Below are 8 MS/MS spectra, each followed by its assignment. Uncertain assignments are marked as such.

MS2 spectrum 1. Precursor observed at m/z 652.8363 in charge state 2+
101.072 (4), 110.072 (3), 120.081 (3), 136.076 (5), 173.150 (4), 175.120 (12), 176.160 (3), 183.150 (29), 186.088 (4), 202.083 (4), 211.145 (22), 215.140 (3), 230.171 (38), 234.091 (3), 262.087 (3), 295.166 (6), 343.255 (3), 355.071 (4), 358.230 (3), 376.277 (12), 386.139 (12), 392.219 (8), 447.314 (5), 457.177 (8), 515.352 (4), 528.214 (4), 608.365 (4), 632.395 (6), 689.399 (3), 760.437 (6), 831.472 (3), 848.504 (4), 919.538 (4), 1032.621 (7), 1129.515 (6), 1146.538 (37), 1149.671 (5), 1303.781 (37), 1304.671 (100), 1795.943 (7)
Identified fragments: nothing assigned
First choice: unassigned

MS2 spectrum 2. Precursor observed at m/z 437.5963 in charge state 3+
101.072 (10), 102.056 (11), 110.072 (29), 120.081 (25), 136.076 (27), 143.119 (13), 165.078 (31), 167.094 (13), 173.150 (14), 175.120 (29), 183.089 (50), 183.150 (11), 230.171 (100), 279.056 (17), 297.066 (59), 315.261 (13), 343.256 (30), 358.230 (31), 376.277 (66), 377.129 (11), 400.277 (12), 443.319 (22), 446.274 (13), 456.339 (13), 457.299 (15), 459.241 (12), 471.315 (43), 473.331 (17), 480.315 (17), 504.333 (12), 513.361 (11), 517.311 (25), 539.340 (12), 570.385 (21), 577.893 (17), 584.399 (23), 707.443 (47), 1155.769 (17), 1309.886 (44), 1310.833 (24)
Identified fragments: nothing assigned
First choice: unidentified

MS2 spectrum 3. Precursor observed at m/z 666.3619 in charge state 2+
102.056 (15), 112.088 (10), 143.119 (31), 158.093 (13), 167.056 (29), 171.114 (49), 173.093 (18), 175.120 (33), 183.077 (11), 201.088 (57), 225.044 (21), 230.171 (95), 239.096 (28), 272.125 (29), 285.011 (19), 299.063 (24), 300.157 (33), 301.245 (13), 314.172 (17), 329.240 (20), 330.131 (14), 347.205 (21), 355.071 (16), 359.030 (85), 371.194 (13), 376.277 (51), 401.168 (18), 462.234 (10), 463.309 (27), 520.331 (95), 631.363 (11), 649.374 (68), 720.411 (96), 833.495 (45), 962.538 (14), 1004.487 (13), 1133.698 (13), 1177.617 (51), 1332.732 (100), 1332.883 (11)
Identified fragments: 175.120 (y1 +R); 347.205 (y3 +AT); 462.234 (y4 +D); 329.240 (b1 +(tmt)-V); 158.093 (y1-NH3); 301.245 (a1); 112.088 (R-NH3 immonium); 230.171 (whole tag)
First choice: (tmt)-VLQAGGDDATR - 0.55; or other - 0.45

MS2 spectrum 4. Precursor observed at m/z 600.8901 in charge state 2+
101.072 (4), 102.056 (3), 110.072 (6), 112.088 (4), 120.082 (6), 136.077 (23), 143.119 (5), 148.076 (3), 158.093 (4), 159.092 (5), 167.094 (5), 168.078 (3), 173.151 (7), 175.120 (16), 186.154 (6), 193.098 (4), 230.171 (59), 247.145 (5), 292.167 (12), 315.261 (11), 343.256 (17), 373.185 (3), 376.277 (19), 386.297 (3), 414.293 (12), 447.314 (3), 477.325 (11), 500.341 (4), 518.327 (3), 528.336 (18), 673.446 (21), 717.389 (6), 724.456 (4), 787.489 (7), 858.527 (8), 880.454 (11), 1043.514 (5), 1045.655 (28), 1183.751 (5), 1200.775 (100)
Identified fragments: 376.277 (y1 +K(tmt)); 477.325 (y2 +T); 673.446 (y4 +PV); 787.489 (y5 +N); 858.527 (y6 +A); 343.256 (b1 +(tmt)-L); 414.293 (b2 +A); 528.336 (b3 +N); 724.456 (b5 +PV); 315.261 (a1); 386.297 (a2); 500.341 (a3); 1200.775 (precursor); 230.171 (whole tag)
First choice: (tmt)-LANPVTK(tmt) - 0.80; or other - 0.20

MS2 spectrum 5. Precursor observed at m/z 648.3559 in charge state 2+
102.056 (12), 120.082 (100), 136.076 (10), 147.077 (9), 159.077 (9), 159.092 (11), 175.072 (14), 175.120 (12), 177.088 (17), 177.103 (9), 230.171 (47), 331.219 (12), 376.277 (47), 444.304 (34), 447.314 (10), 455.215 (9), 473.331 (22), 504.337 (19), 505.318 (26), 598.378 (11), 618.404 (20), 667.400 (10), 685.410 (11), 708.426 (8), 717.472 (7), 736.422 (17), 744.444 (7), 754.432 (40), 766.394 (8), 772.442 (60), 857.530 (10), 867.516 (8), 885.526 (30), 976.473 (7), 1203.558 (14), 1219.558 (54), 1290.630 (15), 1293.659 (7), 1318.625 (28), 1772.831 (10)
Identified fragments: nothing assigned
First choice: unassigned

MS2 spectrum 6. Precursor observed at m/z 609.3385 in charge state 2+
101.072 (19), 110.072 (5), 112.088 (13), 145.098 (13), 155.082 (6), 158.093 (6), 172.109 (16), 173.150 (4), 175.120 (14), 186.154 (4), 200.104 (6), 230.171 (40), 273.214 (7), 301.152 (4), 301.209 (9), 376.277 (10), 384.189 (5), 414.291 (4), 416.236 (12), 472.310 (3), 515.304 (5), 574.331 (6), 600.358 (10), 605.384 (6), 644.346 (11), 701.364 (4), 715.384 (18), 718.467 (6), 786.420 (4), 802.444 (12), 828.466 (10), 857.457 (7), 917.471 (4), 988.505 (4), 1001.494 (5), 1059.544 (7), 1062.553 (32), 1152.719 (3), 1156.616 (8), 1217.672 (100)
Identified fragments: 175.120 (y1 +R); 574.331 (y5); 802.444 (y7 +VE); 917.471 (y8 +D); 301.209 (b1 +(tmt)-A); 416.236 (b2 +D); 515.304 (b3 +V); 644.346 (b4 +E); 715.384 (b5 +A); 828.466 (b6 +L); 158.093 (y1-NH3); 273.214 (a1); 1217.672 (precursor); 101.072 (Q immonium); 112.088 (R-NH3 immonium); 230.171 (whole tag)
First choice: (tmt)-ADVEALQSR - 0.95
Elemental formula: C48[13C]4H89N14[15N]O18
Precursor error: +0.8 ppm
Matched intensity: 62%
Species: Cupriavidus necator

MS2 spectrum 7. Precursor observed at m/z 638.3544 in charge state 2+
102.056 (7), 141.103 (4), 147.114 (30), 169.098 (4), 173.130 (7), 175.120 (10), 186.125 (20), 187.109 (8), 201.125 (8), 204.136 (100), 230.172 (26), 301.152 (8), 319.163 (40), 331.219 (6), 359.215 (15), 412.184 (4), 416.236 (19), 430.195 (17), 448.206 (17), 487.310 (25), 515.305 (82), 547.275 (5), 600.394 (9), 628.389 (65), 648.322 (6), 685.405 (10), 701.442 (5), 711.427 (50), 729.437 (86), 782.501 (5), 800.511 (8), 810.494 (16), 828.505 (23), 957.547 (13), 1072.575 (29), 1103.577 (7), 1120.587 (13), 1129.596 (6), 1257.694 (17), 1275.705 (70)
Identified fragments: nothing assigned
First choice: none found

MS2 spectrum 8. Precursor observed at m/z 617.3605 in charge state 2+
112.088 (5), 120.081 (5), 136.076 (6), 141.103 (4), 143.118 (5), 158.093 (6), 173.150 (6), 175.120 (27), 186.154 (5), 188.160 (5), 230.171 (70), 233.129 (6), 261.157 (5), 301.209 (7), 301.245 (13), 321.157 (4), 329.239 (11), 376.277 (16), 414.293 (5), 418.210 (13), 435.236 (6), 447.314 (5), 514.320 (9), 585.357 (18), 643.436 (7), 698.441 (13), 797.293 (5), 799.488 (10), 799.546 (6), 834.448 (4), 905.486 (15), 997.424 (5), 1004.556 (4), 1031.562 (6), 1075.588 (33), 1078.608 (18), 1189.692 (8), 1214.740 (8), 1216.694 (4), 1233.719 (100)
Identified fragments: 175.120 (y1 +R); 435.236 (y3 +PY); 834.448 (y7); 905.486 (y8 +A); 329.239 (b1 +(tmt)-V); 514.320 (b3 +AN); 585.357 (b4 +A); 698.441 (b5 +I); 799.488 (b6 +T); 158.093 (y1-NH3); 321.157 (y2-NH3); 418.210 (y3-NH3); 301.245 (a1); 1233.719 (precursor); 112.088 (R-NH3 immonium); 136.076 (Y immonium); 230.171 (whole tag)
First choice: (tmt)-VANAITPYR - 0.98
Elemental formula: C53[13C]4H93N14[15N]O15
Precursor error: -1.3 ppm
Matched intensity: 65%
Species: Cupriavidus necator

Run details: The sample comes from Cupriavidus necator H16. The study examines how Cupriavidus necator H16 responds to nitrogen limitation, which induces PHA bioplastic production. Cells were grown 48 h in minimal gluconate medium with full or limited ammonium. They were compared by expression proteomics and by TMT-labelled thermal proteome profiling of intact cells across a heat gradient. The peptides result from digestion with trypsin. Data acquired on Q Exactive. Note that fragments of known charge are reported as if singly charged.